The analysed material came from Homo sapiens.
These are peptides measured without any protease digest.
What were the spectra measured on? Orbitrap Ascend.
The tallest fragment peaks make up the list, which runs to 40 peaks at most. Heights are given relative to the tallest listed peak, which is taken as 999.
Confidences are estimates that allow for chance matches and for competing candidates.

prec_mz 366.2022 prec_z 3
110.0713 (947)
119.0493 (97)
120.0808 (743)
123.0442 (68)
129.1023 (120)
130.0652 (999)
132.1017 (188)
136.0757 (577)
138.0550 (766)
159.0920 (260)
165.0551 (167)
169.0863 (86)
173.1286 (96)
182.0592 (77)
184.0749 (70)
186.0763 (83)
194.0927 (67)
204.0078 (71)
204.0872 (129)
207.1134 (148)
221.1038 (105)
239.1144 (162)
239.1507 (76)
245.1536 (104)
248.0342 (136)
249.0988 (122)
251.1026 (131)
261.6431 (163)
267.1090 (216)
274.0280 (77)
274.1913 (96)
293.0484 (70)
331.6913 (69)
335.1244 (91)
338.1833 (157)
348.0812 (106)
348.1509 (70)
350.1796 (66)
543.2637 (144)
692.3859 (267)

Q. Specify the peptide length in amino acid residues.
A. Residues: 9.

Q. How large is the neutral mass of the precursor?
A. Evaluating 3 × (m/z − 1.00728) gives 1095.585 Da.

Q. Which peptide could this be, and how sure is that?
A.
  HEVRIGWSL	strong

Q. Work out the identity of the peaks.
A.
m/z 132.10: y(1)
m/z 267.11: b(2)
m/z 261.64: b(4) 2+
m/z 692.39: b(6)
m/z 249.10: b(2)-H2O
m/z 239.11: a(2)
m/z 338.18: a(3)
m/z 110.07: Imm-H
m/z 159.09: Imm-W

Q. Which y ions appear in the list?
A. y1.

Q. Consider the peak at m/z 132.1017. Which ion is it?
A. m/z 132.1017 is y(1): the last residue (L), charge 1+.

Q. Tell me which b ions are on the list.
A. b2, b4 and b6.